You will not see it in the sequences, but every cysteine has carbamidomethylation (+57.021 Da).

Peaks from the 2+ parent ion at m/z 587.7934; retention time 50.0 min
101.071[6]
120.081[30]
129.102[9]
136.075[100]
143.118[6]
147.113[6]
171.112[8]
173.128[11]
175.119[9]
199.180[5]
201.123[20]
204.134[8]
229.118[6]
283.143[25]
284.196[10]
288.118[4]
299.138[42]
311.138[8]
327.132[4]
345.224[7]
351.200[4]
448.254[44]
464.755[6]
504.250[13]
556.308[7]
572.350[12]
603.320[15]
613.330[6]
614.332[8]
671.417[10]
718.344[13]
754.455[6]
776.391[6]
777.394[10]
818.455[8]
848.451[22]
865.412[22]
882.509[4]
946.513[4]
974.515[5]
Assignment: YYGETLPFGK (prob. 0.99)
Mods: none
Chemical formula: C57H79N11O16
Monoisotopic mass: 1173.5706 Da
Intensity explained: 50%
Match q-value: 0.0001
From protein: Lysosomal Pro-X carboxypeptidase (LOC116304730, A0A6P8ITM8)
Residues: 126-135
Observed mass: 1173.572 Da
Order not fixed by the main ion series: G3-L6
Peak labels:
120.081 → Imm-F
129.102 → y1-H2O
136.075 → Imm-Y
147.113 → y1
204.134 → y2
288.118 → int GET
299.138 → a2
327.132 → b2
351.200 → y3
448.254 → y4
848.451 → y8

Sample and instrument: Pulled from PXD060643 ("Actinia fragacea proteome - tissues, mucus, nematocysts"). The material is from Actinia fragacea. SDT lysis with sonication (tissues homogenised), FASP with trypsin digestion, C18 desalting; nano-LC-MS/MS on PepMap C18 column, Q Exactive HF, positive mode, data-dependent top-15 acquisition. Sample conditions: material: nematocysts; extract: SDT buffer protein extract, trypsin digest. The digest was prepared with trypsin. Spectra from Q Exactive HF.